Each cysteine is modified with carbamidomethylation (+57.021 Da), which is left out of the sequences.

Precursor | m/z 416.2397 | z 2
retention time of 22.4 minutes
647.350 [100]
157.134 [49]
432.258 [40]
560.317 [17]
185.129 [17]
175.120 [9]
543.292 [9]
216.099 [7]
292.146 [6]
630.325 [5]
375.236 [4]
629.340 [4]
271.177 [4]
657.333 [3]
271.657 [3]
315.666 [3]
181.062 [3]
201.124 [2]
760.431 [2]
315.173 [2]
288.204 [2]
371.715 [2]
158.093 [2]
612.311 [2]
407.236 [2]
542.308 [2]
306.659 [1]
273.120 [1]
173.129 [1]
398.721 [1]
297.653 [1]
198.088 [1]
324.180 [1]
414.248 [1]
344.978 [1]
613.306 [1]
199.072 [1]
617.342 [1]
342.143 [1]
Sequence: ALSQGSLR (0.99)
Calculated mass: 830.4610 Da
From protein: Opioid growth factor receptor (OGFR, Q9NZT2)
Position in protein: 418-425
Taxon: Homo sapiens
Observed mass: 830.465 Da
Order taken from the database: none
Labelled peaks:
- y6+, 647.350
- a2+, 157.134
- y4+, 432.258
- y5+, 560.317
- b2+, 185.129
- y1+, 175.120
- y5-NH3+, 543.292
- int. SQ, 216.099
- y6-NH3+, 630.325
- y3+, 375.236
- y6-H2O+, 629.340
- y2-NH3+, 271.177
- y5-H2O++, 271.657
- y6-NH3++, 315.666
- int. LS, 201.124
- y7+, 760.431
- y6-H2O++, 315.173
- y2+, 288.204
- y7-H2O++, 371.715
- y1-NH3+, 158.093
- parent-H2O++, 407.236
- y5-H2O+, 542.308
- int. SQG, 273.120
- int. LS-CO, 173.129
- int. SQ-H2O, 198.088
- y6++, 324.180
- y4-H2O+, 414.248

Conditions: Biological source: Homo sapiens. MS2 fragmentation method: HCD.